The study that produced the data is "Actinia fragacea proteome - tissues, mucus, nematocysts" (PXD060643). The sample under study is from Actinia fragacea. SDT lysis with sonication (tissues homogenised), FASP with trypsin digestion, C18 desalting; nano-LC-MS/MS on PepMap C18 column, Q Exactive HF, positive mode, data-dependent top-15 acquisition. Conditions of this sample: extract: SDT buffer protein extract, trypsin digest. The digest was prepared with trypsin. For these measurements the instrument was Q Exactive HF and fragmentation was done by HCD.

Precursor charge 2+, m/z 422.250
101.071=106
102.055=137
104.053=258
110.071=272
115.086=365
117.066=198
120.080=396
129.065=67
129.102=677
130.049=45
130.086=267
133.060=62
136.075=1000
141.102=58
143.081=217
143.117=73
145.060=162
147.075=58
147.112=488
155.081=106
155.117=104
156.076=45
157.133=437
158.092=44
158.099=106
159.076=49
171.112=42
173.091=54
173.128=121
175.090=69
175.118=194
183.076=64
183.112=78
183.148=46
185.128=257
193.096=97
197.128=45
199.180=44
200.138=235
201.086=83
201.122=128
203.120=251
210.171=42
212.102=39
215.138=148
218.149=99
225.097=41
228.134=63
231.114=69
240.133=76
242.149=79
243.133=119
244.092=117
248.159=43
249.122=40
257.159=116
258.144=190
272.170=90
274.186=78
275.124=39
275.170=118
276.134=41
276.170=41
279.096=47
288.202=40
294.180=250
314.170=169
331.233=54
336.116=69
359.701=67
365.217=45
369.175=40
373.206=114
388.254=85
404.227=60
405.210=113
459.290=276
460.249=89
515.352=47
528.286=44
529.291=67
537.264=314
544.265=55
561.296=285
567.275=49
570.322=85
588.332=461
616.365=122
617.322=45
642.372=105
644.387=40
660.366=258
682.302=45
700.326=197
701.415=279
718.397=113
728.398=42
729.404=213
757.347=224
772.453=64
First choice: AAIEALQK
Match confidence: 0.99
Could also be: n/a
Mods: none; Monoisotopic mass: 842.4862 Da; Intensity explained: 29%; Backbone bonds with an ion: 7 of 7; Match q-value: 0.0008; Protein: Coiled-coil domain-containing protein 63-like (LOC116296549, A0A6P8HYH2); Position in protein: 54-61; Observed mass: 842.485 Da; Order taken from the database: none
Labelled peaks: [(147.11, "y1"), (275.17, "y2"), (388.25, "y3"), (459.29, "y4"), (588.33, "y5"), (701.42, "y6"), (772.45, "y7"), (143.08, "b2"), (129.10, "y1-H2O"), (130.09, "y1-NH3"), (257.16, "y2-H2O"), (258.14, "y2-NH3"), (570.32, "y5-H2O"), (115.09, "a2"), (314.17, "AIE internal"), (101.07, "immonium Q"), (102.06, "immonium E")]